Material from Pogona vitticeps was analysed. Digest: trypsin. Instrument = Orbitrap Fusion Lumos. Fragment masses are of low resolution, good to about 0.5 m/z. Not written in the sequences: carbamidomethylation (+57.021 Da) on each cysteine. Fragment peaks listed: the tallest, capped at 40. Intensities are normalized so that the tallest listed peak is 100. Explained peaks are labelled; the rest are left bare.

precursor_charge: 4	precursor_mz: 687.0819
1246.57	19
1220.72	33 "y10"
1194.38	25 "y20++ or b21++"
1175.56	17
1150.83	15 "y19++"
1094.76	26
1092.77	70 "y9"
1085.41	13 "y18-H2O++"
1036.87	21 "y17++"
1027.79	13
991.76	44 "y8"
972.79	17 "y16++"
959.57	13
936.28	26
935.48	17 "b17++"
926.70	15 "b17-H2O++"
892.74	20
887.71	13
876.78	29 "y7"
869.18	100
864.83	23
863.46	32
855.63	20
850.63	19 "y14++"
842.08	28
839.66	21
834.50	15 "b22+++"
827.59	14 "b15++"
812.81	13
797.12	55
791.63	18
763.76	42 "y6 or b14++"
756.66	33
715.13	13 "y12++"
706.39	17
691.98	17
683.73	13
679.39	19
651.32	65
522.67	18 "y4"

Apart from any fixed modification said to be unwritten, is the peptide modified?
Modifications to report: none.

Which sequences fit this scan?
AASESLDQEDRDAHQTDIIQYIAR
Assignment confidence: 0.99